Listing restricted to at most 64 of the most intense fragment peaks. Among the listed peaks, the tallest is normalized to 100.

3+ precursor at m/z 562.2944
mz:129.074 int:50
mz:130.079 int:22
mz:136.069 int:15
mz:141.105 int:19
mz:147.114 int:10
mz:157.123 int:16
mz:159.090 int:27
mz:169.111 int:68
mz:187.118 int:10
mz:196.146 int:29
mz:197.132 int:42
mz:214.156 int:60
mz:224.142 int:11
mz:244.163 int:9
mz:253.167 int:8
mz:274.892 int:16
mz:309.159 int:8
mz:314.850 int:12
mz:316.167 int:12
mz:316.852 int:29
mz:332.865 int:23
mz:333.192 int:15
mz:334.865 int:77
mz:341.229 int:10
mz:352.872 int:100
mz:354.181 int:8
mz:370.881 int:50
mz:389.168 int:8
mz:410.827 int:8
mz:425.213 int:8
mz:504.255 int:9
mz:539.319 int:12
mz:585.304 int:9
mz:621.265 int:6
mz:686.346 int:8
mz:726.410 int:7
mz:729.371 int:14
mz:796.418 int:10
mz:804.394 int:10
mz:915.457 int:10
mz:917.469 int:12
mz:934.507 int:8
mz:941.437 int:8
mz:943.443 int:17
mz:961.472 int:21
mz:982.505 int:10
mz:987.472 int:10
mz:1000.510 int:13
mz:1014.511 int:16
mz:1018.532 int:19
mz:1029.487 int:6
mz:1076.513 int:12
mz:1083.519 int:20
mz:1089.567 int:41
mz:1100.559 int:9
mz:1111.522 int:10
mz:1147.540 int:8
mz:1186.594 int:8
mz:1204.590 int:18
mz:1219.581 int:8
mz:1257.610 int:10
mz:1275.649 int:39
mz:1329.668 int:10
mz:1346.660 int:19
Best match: QIPAADATLREGEWK (0.99)
Calculated monoisotopic mass: 1683.8580 Da | Precursor mass error: +2.0 ppm | Share of listed intensity explained: 27% | Backbone bonds with an ion: 9 of 14 | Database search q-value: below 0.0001 | Species: Corynebacterium glutamicum
Ions assigned:
214.16: a2
1089.57: y9
1275.65: y11
159.09: immonium W
1018.53: y8
1346.66: y12
1204.59: y10
333.19: y2
1000.51: y8-18
316.17: y2-17
917.47: y7
224.14: b2-18
1257.61: y11-18
804.39: y6
147.11: y1
1329.67: y12-17
1186.59: y10-18

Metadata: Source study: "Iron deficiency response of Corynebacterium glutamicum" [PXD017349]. The sample derives from Corynebacterium glutamicum ATCC 13032. The sample: strain: ATCC 13032; genotype: wild type; material: cells; medium: glucose minimal medium; time: late exponential phase; treatment: regular iron; dose: 36 µM iron. Digestion was done with trypsin. The experiment used TripleTOF 6600 as its mass spectrometer.